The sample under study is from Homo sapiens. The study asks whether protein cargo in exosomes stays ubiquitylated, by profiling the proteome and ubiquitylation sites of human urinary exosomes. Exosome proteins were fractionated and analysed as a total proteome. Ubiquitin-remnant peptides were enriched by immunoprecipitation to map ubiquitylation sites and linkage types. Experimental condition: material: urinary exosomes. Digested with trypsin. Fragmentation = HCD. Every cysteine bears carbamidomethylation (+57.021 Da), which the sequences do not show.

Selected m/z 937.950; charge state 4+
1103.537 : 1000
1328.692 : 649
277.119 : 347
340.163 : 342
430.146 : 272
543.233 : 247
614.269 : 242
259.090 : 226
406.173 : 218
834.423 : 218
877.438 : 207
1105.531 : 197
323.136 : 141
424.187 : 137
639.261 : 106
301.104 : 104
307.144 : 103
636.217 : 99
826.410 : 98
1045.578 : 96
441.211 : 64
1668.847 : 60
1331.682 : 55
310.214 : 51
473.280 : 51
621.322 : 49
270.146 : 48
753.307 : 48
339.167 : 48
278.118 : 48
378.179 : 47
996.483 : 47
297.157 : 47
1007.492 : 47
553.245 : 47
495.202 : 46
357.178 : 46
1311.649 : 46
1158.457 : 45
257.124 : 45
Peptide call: EFFVDDFEELLEVQQPDPNQPKPEGAQMLAMR as its M+1 isotope
Match confidence: highly likely
Lower-ranked matches: none
Formula: C166H251N41O54S2
Calculated monoisotopic mass: 3746.7596 Da
Share of listed intensity explained: 62%
Peaks accounted for: 257.124 int. QQ, 259.090 int. EE, 277.119 b2, 339.167 int. EVQ-18, 340.163 int. PNQ, 357.178 int. EVQ, 406.173 b3-18, 424.187 b3, 621.322 y5, 753.307 b6, 826.410 y22(3+), 834.423 y15(2+), 877.438 y8, 1103.537 y10, 1158.457 b9, 1311.649 y12-17, 1328.692 y12